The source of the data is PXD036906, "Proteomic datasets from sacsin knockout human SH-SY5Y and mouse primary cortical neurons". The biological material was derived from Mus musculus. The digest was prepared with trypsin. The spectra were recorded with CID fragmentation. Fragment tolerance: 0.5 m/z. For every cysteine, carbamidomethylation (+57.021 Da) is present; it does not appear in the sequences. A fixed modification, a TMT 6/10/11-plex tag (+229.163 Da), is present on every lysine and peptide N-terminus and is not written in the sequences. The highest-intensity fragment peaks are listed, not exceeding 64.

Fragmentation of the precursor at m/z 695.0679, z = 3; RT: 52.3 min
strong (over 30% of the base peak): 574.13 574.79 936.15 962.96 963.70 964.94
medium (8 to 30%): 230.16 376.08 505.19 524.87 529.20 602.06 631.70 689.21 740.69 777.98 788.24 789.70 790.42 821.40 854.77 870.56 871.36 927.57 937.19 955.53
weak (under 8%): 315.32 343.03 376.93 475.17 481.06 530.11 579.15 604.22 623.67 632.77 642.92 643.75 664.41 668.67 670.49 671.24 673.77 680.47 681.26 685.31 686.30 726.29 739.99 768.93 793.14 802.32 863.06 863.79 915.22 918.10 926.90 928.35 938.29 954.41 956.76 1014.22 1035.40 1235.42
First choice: LGEYEDVSKVEK (confidence 0.99)
Modified residues: only the fixed ones; Elemental formula: C85[13C]12H158N17[15N]3O29; Precursor mass error: +0.1 ppm; Bonds covered: 8 of 11; Protein: Tubulin-folding cofactor B (Tbcb, Q9D1E6); Observed mass: 2082.182 Da; Residues whose order the peaks leave open: G2-E3, Y4-E5, S8-K9
Fragment annotation: [(343.03, "b1"), (376.08, "y1"), (376.93, "y1 iso1"), (505.19, "y2"), (524.87, "y5^2+"), (529.20, "b3"), (530.11, "b3 iso1"), (574.13, "y6^2+"), (604.22, "y3"), (631.70, "y7^2+"), (689.21, "parent-H2O^3+"), (740.69, "b9^2+"), (777.98, "y9^2+"), (789.70, "b10^2+"), (821.40, "b5"), (854.77, "b11^2+"), (871.36, "y11^2+"), (936.15, "b6"), (937.19, "b6 iso1"), (1035.40, "b7")]